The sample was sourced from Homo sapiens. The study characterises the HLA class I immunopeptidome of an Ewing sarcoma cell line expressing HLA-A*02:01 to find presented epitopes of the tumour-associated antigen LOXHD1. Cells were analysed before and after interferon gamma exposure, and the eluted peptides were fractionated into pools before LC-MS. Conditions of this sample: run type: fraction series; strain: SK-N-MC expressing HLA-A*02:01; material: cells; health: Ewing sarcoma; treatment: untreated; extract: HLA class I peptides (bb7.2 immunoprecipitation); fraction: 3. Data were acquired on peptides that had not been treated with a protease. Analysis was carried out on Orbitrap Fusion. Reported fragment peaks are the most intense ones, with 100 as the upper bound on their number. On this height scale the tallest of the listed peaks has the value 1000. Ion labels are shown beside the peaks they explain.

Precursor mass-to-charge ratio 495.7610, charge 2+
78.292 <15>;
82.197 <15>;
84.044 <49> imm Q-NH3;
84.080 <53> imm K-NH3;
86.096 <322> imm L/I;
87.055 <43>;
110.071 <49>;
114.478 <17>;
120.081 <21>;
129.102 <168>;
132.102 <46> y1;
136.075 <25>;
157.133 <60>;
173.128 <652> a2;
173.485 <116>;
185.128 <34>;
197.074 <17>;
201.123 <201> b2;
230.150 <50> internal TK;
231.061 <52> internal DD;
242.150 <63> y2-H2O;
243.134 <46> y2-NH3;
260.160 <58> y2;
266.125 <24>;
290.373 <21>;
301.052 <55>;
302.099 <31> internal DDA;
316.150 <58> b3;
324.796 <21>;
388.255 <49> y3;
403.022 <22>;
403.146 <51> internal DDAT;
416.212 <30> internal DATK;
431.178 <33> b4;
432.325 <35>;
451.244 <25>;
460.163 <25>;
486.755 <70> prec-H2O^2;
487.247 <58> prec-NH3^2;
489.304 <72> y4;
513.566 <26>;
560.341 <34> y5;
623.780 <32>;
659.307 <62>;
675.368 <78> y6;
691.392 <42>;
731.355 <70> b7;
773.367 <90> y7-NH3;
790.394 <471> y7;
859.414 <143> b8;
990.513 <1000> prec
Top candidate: SLDDATKQL
Estimated confidence: 99%
Elemental formula: C41H71N11O17; Calculated mass: 989.5029 Da; Precursor mass error: +4.5 ppm; Matched intensity: 80%; Protein match: Spindle assembly abnormal protein 6 homolog (SASS6, Q6UVJ0); Residues: 170-178; Protein's organism: Homo sapiens; Neutral mass: 989.507 Da